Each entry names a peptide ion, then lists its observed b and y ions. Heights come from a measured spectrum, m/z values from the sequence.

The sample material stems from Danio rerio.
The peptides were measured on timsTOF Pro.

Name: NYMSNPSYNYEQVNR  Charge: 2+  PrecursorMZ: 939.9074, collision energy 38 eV
278.114; I=1.00 b2
289.162; I=0.37 y2
388.230; I=0.71 y3
409.154; I=0.88 b3
496.186; I=0.24 b4
516.289; I=0.89 y4
610.229; I=0.43 b5
645.331; I=0.35 y5
707.282; I=0.08 b6
794.314; I=0.25 b7
808.395; I=0.11 y6
922.438; I=0.10 y7
1085.501; I=0.10 y8
1172.533; I=0.26 y9
1269.586; I=0.24 y10
1383.629; I=0.23 y11
1470.661; I=0.27 y12

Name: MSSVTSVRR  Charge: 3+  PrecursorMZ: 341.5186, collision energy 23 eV
259.164; I=0.31 y4++
309.688; I=0.39 y5++
359.222; I=0.31 y6++
402.738; I=1.00 y7++
430.288; I=0.30 y3
446.254; I=0.95 y8++
517.320; I=0.24 y4
618.368; I=0.43 y5
717.437; I=0.30 y6

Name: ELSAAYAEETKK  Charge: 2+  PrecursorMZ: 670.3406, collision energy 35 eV
275.208; I=0.49 y2
330.166; I=1.00 b3
401.203; I=0.47 b4
505.298; I=0.65 y4
634.341; I=0.45 y5
705.378; I=0.73 y6
706.341; I=0.76 b7
868.441; I=0.18 y7
939.478; I=0.71 y8
1010.515; I=0.18 y9
1097.547; I=0.18 y10

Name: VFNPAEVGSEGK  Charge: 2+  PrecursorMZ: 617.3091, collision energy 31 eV
247.144; I=0.72 b2
361.187; I=0.40 b3
477.230; I=0.62 y5
576.299; I=0.53 y6
705.341; I=1.00 y7
757.388; I=0.45 b7
776.378; I=0.77 y8
873.431; I=0.64 y9
987.474; I=0.23 y10

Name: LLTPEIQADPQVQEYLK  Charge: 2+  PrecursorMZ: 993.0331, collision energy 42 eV
227.175; I=0.84 b2
328.223; I=0.97 b3
423.260; I=0.61 y3
552.303; I=0.37 y4
554.318; I=0.48 b5
667.403; I=0.32 b6
680.361; I=1.00 y5
779.430; I=0.15 y6
795.461; I=0.32 b7
866.498; I=0.74 b8
981.525; I=0.76 b9
1004.541; I=0.65 y8
1119.568; I=0.37 y9
1318.664; I=0.35 y11